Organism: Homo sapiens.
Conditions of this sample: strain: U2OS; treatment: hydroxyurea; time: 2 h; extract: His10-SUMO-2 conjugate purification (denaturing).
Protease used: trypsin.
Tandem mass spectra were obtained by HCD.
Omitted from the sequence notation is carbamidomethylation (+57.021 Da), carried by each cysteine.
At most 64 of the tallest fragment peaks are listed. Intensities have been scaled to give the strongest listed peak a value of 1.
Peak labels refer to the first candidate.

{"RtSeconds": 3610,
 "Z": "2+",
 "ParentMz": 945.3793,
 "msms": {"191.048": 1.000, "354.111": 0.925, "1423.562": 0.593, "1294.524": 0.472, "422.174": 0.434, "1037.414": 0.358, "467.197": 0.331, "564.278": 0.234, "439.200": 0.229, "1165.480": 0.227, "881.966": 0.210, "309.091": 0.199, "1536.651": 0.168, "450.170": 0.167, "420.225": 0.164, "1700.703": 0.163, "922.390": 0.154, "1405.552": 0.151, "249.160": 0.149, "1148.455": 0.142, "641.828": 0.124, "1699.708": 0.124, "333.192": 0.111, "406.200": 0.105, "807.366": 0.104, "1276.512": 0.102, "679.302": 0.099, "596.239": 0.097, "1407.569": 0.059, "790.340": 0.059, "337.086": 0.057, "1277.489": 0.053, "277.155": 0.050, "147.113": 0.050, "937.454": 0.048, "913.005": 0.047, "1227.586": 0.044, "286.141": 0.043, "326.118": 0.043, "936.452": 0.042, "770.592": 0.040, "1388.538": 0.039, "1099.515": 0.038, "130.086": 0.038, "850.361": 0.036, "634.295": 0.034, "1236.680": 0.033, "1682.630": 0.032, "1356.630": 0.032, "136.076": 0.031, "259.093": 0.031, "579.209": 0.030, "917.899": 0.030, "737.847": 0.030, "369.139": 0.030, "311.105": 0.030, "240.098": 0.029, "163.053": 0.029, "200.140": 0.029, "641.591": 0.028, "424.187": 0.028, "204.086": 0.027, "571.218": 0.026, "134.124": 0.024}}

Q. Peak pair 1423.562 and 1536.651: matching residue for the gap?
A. Observed difference: 113.089. Matching residue: leucine or isoleucine (L/I). Residue mass: 113.084.

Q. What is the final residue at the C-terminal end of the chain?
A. K = lysine.

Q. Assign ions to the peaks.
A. 130.086 [y1-NH3], 136.076 [Y immonium], 147.113 [y1], 163.053 [a1], 191.048 [b1], 249.160 [internal-YI-CO], 259.093 [internal-EE], 277.155 [internal-YI], 326.118 [a2], 333.192 [y2], 354.111 [b2], 406.200 [internal-YIE], 420.225 [y3], 439.200 [a3], 467.197 [b3], 564.278 [y5], 596.239 [b4], 679.302 [y6], 790.340 [y7-NH3], 807.366 [y7], 850.361 [y14 2+], 922.390 [y8], 1037.414 [y9], 1148.455 [y10-NH3], 1165.480 [y10], 1276.512 [y11-H2O], 1277.489 [y11-NH3], 1294.524 [y11], 1405.552 [y12-H2O], 1423.562 [y12], 1536.651 [y13], 1699.708 [y14], 1700.703 [y14 M+1]

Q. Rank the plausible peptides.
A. (carb)-M(ox)YIEEQDDQDGSSWK
Estimated confidence: confident

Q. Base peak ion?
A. The peak at m/z 191.048 is b1: the first residue (M), charge 1+.

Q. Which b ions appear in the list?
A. b1, b2, b3 and b4.

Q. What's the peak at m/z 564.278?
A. m/z 564.278 corresponds to y5, i.e. the last 5 residues (GSSWK), charge 1+.

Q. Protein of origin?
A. Remodeling and spacing factor 1 (RSF1, Q96T23), residues 175 to 189.